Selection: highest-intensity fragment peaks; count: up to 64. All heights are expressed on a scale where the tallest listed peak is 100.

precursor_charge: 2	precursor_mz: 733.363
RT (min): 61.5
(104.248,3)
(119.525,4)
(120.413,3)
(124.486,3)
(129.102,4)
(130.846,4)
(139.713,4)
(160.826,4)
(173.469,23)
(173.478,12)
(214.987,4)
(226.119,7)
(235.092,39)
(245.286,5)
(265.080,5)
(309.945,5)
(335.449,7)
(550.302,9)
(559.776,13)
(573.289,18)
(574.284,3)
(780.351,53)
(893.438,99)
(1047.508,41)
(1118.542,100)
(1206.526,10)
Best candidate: AVEHLDDLPGALSE
How sure: 0.90
Intensity explained: 79%; Backbone bonds with an ion: 6 of 13; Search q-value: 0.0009; Protein's organism: Bos taurus; Neutral mass: 1464.711 Da; Residues the ladder does not order: A1-L5, P9-G10, S13-E14
Annotation:
(104.248,3) n/a
(119.525,4) n/a
(120.413,3) n/a
(124.486,3) n/a
(129.102,4) n/a
(130.846,4) n/a
(139.713,4) n/a
(160.826,4) n/a
(173.469,23) n/a
(173.478,12) n/a
(214.987,4) n/a
(226.119,7) int. PGA
(235.092,39) y2
(245.286,5) n/a
(265.080,5) n/a
(309.945,5) n/a
(335.449,7) n/a
(550.302,9) b5
(559.776,13) b11^2+
(573.289,18) y6
(574.284,3) n/a
(780.351,53) b7
(893.438,99) b8
(1047.508,41) b10
(1118.542,100) b11
(1206.526,10) n/a

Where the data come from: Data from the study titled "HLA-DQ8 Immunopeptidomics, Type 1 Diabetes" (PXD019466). Sample species: Homo sapiens. Sample details: material: B lymphoblastoid cells (EBV-transformed), HLA-DQ8 immunopurified peptides; extract: anti-HLA-DQ immunoaffinity, acid elution. The workflow contained no protease digestion step. The instrument used was Orbitrap Fusion.